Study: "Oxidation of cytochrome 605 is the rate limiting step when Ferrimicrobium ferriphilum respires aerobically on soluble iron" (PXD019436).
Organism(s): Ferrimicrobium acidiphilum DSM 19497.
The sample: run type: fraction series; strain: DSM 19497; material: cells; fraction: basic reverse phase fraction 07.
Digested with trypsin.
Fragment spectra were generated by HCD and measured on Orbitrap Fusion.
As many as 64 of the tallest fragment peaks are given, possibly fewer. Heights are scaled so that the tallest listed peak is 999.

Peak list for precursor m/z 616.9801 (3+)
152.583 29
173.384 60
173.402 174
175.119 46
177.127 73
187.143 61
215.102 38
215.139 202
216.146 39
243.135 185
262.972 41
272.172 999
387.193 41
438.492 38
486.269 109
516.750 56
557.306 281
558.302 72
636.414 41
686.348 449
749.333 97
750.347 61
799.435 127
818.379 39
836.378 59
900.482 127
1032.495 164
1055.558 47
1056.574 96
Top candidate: LEVDEYSLTLEAVDPR
Conf.: 0.99
Molecular formula: C81H129N19O30
Monoisotopic mass: 1847.9153 Da
Intensity explained: 75%
Backbone bonds with an ion: 10 of 15
Residues whose order the peaks leave open: L1-E2, V3-Y6, V13-D14
Fragment annotation: 175.119 (y1+) | 272.172 (y2+) | 486.269 (y4+) | 557.306 (y5+) | 686.348 (y6+) | 799.435 (y7+) | 900.482 (y8+) | 243.135 (b2+) | 749.333 (b6+) | 836.378 (b7+) | 1032.495 (b9-H2O+) | 215.139 (a2+) | 215.102 (int(VD))